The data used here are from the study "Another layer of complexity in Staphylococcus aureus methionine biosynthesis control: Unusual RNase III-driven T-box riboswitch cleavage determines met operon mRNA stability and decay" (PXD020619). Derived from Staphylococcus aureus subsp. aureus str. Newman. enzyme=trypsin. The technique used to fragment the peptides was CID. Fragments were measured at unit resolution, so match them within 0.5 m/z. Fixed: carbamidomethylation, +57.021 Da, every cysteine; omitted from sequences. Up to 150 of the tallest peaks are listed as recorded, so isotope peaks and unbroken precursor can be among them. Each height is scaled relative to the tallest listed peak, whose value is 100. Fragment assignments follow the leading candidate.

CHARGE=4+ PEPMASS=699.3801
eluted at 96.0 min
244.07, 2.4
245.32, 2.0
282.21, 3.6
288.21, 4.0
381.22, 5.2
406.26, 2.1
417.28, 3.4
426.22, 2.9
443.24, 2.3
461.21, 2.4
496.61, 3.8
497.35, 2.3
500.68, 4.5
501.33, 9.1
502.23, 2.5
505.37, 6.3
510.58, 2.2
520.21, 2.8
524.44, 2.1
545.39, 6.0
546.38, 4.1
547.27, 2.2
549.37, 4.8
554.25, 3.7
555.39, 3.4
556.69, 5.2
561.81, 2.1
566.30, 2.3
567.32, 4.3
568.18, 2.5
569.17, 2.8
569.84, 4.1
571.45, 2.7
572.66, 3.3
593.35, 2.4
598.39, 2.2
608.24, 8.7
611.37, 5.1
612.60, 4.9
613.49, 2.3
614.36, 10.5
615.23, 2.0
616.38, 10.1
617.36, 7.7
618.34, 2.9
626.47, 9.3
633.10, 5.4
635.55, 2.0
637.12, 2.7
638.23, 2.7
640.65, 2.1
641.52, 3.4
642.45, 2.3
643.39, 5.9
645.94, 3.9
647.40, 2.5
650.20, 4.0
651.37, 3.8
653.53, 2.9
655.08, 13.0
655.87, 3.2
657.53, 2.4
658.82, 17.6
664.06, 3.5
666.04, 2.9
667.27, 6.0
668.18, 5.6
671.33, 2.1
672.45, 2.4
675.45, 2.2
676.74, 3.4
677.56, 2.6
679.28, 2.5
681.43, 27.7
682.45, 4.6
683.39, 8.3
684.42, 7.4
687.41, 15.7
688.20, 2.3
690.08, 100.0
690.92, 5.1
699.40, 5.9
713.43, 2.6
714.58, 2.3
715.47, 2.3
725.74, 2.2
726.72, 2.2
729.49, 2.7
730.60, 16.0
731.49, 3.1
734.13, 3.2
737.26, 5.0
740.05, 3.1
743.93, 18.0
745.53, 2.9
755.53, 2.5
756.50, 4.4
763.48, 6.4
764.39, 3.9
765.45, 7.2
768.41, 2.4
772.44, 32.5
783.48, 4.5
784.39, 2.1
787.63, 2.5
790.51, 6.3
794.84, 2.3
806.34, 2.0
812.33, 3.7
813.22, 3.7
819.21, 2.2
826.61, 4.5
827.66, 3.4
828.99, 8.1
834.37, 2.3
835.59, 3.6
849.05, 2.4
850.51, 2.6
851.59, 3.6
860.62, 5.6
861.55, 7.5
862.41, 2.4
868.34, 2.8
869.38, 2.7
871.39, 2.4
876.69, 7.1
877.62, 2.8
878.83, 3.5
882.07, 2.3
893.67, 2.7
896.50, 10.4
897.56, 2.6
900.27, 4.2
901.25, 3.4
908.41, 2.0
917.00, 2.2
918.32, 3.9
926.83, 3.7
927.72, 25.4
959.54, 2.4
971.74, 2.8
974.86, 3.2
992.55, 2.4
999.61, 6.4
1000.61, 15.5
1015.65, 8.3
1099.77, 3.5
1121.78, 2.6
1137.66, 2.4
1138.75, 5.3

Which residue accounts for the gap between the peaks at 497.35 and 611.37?
Gap: 114.02 | Match: asparagine (N) | Residue mass: 114.04

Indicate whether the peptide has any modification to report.
Nope.

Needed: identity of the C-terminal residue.
Residue: arginine (R).

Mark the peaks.
* 497.35 = y(4)
* 611.37 = y(5)
* 765.45 = y(7)
* 608.24 = y(11)(2+)
* 658.82 = y(12)(2+)
* 743.93 = y(14)(2+)
* 772.44 = y(15)(2+)
* 828.99 = y(16)(2+)
* 768.41 = b(7)
* 896.50 = b(9)
* 626.47 = b(12)(2+)
* 655.08 = b(13)(2+)
* 683.39 = b(14)(2+)
* 1015.65 = b(20)(2+)
* 897.56 = b(9) M+1

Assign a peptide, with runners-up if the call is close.
ALEHLGFGALELGGITPKPQPGNPQPR, probability 0.99

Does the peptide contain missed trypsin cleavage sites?
There are none.

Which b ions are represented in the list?
b7, b9, b12, b13, b14 and b20.

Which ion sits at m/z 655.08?
The peak at m/z 655.08 comes from b(13)(2+), that is, the first 13 residues (ALEHLGFGALELG), charge 2+.

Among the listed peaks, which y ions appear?
y4, y5, y7, y11, y12, y14, y15 and y16.